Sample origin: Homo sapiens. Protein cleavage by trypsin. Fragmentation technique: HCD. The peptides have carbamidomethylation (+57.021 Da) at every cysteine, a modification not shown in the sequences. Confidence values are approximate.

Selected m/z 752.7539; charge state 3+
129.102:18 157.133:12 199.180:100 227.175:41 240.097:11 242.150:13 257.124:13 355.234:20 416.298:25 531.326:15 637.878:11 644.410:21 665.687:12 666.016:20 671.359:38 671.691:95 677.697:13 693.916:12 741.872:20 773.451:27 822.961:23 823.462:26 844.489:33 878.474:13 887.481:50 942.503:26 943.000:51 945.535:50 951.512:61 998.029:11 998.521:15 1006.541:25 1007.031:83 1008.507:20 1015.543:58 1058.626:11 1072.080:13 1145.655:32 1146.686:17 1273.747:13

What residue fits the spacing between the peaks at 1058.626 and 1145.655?
Between the peaks lies a gap of 87.029, matching serine (S), for which the residue mass is 87.032.

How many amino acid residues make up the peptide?
Peptide length = 19 residues.

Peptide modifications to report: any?
No modifications to list.

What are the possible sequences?
#1 LLQQEEEIKSLTAEIDRLK	high, 99%

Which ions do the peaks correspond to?
a2 = 199.180, y17-17^2+ = 1007.031, y16^2+ = 951.512, y17^2+ = 1015.543, y16-17^2+ = 943.000, y8 = 945.535, y15^2+ = 887.481, b2 = 227.175, y7 = 844.489, y10 = 1145.655, y6 = 773.451, y16-18^2+ = 942.503, y14^2+ isotope = 823.462, y17-18^2+ = 1006.541, y3 = 416.298, y14^2+ = 822.961, y5 = 644.410, b3 = 355.234, y1-18 = 129.102, y4 = 531.326, y11 = 1273.747, y18^2+ = 1072.080, int QQ = 257.124, int LQ = 242.150, y15-18^2+ = 878.474, y12^2+ = 693.916, y9 = 1058.626

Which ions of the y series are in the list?
y3, y4, y5, y6, y7, y8, y9, y10, y11, y12, y14, y15, y16, y17 and y18.

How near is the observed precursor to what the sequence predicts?
The expected m/z is 752.7530, making the error +1.1 ppm.

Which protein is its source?
Arginine--tRNA ligase, cytoplasmic (RARS1, P54136), residues 12 to 30.

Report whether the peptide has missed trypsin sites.
Cleavage was missed after K9 and R17, for a total of 2.